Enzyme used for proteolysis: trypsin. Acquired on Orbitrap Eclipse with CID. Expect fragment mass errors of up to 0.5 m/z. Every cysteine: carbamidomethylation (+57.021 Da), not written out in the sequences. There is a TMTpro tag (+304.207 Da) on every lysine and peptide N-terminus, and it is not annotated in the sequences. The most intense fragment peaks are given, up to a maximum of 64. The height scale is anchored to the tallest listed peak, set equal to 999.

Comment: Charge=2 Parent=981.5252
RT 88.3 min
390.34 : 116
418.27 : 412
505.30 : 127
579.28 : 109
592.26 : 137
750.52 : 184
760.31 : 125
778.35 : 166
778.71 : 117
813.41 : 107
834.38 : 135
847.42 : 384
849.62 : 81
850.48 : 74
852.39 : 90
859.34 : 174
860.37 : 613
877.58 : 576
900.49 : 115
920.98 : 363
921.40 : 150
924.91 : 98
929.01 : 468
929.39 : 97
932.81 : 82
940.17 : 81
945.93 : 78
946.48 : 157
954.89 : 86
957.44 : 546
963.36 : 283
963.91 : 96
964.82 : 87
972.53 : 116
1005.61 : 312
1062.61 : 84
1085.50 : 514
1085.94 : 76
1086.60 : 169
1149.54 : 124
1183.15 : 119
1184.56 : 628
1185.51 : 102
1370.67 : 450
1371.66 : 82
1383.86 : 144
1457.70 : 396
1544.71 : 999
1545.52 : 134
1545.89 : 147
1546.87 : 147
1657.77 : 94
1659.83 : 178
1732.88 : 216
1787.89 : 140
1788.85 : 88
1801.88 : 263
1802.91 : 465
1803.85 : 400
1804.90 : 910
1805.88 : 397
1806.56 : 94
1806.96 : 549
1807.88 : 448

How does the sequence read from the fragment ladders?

From precursor m/z 981.5252 and charge 2+, the neutral mass comes to 1961.036 Da.

y-ion ladder, read starting at the C-terminus, from H2O plus a proton (19.018):
y 579.28: +560.26 = perhaps K(+304.21) + Q (order unknown)
y 813.41: +234.13 = perhaps A + Y, or F + S, or H + P, or M(+15.99) + S (order unknown)
y 900.49: +87.08 = S
y 957.44: +56.95 = G
y 1085.50: +128.06 = Q
y 1184.56: +99.06 = V
y 1370.67: +186.11 = W
y 1457.70: +87.03 = S
y 1544.71: +87.01 = S
Step from the last y ion to MH+: 417.33 = L/I with the terminal +304.21

The b series is read from the N-terminus and starts from a proton (1.007):
b1 418.27: +417.26 = L/I with the terminal +304.21
b2 505.30: +87.03 = S
b3 592.26: +86.96 = S
b4 778.35: +186.09 = W
b5 877.58: +99.23 = V
b6 1005.61: +128.03 = Q
b7 1062.61: +57.00 = G
b8 1149.54: +86.93 = S
b 1659.83: +510.29 = a gap (residues unknown)
b 1787.89: +128.06 = perhaps Q, or A + G (order unknown)
Interval from the last b ion to the full peptide (MH+ less H2O): 156.14 = R

From b 1659.83, y 579.28 and the neutral mass: 276.06 = perhaps E + F, or E + M(+15.99), or L/I + Y (order unknown)

Partial sequence: LSSWVQGS(234.13 Da)(276.06 Da)(128.06 Da)R. Any L could be I.

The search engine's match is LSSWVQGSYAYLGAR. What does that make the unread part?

- YA: calculated 234.100, observed 234.13
- YL: calculated 276.147, observed 276.06
- GA: calculated 128.059, observed 128.06
Peptide mass: 1961.033 Da (calculated).

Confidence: almost certain, 99%
Fragment annotation: 1544.71: y14, 1184.56: y11, 877.58: b5, 957.44: y9, 1085.50: y10, 1370.67: y12, 418.27: b1, 1457.70: y13, 1005.61: b6, 1659.83: b12, 778.35: b4, 1787.89: b14, 592.26: b3, 1545.52: y14+i, 505.30: b2, 760.31: b4-18, 1149.54: b8, 390.34: a1, 972.53: precursor-18^2, 900.49: y8, 579.28: y5, 813.41: y7, 1185.51: y11+i, 1788.85: b14+i, 1062.61: b7, 1371.66: y12+i